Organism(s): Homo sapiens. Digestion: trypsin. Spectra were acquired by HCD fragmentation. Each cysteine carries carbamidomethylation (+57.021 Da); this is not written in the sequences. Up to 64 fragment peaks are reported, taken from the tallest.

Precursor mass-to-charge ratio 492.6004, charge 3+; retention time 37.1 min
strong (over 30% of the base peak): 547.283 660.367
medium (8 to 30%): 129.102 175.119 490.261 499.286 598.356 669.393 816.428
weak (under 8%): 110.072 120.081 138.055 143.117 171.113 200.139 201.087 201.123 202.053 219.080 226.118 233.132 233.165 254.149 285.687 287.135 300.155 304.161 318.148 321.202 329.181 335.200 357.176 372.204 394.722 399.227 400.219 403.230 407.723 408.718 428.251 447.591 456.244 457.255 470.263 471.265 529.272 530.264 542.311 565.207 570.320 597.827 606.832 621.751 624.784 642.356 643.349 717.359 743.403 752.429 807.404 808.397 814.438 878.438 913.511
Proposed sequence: AKEAVVAM(ox)IGSVER
Confidence: 99%
Close rivals: none
Elemental formula: C62H110N18O21S; Explained intensity: 77%; Bonds covered: 12 of 13; Taxon: Homo sapiens; Neutral mass: 1474.779 Da; Residues the ladder does not order: A1-K2
Interpreted peaks:
mz,ion
143.12,int AV-CO
171.11,int AV
175.12,y1
200.14,b2
201.09,int EA
219.08,int AM(ox)
287.14,y2-NH3
300.16,int EAV
304.16,y2
318.15,int VAM(ox)
329.18,b3
335.20,b7²⁺
399.23,int EAVV
400.22,b4
403.23,y3
408.72,b8²⁺
428.25,int KEAV
471.27,precursor-CH4SO³⁺
490.26,y4
499.29,b5
529.27,y5-H2O
547.28,y5
598.36,b6
642.36,y6-H2O
660.37,y6
669.39,b7
743.40,y7-CH4SO
752.43,b8-CH4SO
807.40,y7
814.44,y8-CH4SO
816.43,b8
878.44,y8
913.51,y9-CH4SO